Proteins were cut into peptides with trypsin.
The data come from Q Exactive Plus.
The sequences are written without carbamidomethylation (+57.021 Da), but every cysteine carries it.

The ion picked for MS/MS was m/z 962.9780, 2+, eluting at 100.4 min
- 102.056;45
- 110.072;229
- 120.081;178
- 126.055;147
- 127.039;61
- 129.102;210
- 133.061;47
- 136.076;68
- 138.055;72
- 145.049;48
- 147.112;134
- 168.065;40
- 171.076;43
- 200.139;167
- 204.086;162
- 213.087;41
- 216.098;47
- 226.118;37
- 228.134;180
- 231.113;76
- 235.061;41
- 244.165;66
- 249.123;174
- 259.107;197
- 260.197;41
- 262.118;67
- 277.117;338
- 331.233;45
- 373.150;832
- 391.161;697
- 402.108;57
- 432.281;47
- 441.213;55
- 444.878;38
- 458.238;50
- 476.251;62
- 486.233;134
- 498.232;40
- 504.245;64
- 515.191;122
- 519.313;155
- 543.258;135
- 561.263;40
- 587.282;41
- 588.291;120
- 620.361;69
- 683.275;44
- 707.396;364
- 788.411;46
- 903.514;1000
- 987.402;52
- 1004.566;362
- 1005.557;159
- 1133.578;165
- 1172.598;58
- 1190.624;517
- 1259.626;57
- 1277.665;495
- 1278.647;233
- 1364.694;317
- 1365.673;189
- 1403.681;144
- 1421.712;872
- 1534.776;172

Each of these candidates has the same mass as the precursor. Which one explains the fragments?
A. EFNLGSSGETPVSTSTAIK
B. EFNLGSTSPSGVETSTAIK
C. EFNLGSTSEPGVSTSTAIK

EFNLGSSGETPVSTSTAIK, option A. Count of matched b and y ions: 17 for A, 14 for B and 15 for C.

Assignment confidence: very strong
Assigned peaks: 903.51 -> y9, 1421.71 -> y15, 373.15 -> b3-H2O, 391.16 -> b3, 1190.62 -> y12, 1277.67 -> y13, 707.40 -> y7, 1004.57 -> y10, 277.12 -> b2, 1364.69 -> y14, 129.10 -> y1-H2O, 259.11 -> b2-H2O, 228.13 -> internal NL, 120.08 -> imm F, 249.12 -> a2, 200.14 -> internal NL-CO, 519.31 -> y5, 543.26 -> b5-H2O, 486.23 -> b4-H2O, 147.11 -> y1, 620.36 -> y6, 262.12 -> internal FN, 504.25 -> b4, 476.25 -> a4, 432.28 -> y4, 102.06 -> a1, 331.23 -> y3, 260.20 -> y2, 561.26 -> b5